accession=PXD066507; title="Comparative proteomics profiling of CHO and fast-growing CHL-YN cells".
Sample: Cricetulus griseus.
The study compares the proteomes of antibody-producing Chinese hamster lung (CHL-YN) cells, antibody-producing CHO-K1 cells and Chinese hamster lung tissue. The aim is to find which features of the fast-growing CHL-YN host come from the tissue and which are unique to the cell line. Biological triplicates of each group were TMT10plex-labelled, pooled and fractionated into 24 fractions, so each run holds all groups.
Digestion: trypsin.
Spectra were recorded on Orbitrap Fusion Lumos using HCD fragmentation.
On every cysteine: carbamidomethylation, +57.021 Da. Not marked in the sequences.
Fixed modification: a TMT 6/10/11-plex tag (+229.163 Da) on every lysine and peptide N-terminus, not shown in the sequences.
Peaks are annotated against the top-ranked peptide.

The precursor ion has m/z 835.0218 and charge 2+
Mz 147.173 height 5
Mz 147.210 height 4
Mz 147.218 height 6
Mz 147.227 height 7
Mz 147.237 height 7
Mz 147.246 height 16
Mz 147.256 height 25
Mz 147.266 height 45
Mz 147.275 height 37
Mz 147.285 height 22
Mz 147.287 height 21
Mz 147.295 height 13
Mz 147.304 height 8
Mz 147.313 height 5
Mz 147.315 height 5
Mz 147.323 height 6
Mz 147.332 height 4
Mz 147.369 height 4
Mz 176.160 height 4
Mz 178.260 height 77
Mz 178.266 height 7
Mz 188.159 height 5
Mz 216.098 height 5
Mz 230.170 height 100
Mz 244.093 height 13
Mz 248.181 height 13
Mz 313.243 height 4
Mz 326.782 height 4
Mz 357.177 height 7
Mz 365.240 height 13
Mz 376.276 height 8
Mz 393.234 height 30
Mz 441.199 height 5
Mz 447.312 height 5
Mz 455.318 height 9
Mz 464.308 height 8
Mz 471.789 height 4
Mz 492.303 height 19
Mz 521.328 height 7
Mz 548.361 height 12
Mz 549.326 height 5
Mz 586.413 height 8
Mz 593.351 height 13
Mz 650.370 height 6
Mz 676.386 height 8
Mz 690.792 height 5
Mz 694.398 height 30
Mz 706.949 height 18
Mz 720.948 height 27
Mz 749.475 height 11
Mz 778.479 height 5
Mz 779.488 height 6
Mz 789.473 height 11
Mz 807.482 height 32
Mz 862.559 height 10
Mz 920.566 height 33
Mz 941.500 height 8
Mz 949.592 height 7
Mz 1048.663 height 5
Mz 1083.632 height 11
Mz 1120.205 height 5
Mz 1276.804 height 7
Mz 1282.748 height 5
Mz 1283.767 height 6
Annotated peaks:
230.170,intact tag
365.240,a1
393.234,b1
464.308,a2
492.303,b2
586.413,y3
593.351,b3
676.386,b4-H2O
694.398,b4
720.948,b8 2+
749.475,y4
779.488,a5
789.473,b5-H2O
807.482,b5
862.559,y5
920.566,b6
1083.632,b7
1276.804,y9
Peptide: YVTTLLYKPI, 0.99
Formula: C76[13C]8H135N13[15N]2O19
Precursor error: +1.4 ppm
Measured neutral mass: 1668.029 Da
Residues whose order the peaks leave open: P9-I10